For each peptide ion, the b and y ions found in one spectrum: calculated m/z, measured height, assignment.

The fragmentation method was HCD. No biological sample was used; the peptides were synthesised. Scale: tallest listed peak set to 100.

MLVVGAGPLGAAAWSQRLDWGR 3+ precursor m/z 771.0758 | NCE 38
175.119	36	y1+
245.132	100	b2+
344.200	28	b3+
418.220	97	y3+
737.371	17	y13++
793.913	8	y14++
842.439	24	y15++
870.950	19	y16++
906.469	17	y17++
934.979	75	y18++
984.514	45	y19++
1034.048	11	y20++

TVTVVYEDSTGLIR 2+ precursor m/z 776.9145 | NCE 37
175.119	31	y1+
201.123	95	b2+
288.203	6	y2+
302.171	39	b3+
401.239	9	b4+
401.287	2	y3+
458.309	10	y4+
500.308	2	b5+
559.356	7	y5+
646.388	68	y6+
761.415	32	y7+
890.458	38	y8+
1053.521	100	y9+
1152.589	70	y10+
1251.658	17	y11+
1352.706	21	y12+

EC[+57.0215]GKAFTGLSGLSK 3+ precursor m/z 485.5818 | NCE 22
147.113	3	y1+
202.629	1	y4++
234.145	7	y2+
246.145	13	y5++
290.081	6	b2+
302.687	10	y6++
331.198	7	y7++
347.155	2	b6++
347.229	3	y3+
381.721	21	y8++
397.679	2	b7++
404.250	25	y4+
426.189	1	b8++
455.256	2	y9++
475.197	1	b4+
482.731	2	b9++
490.774	1	y10++
491.282	100	y5+
526.247	1	b10++
546.234	1	b5+
554.822	2	y11++
583.332	47	y12++
604.366	19	y6+
661.388	59	y7+
663.348	10	y13++
693.302	2	b6+
762.436	17	y8+
794.350	1	b7+
851.372	2	b8+
909.504	1	y9+
964.456	1	b9+
980.541	1	y10+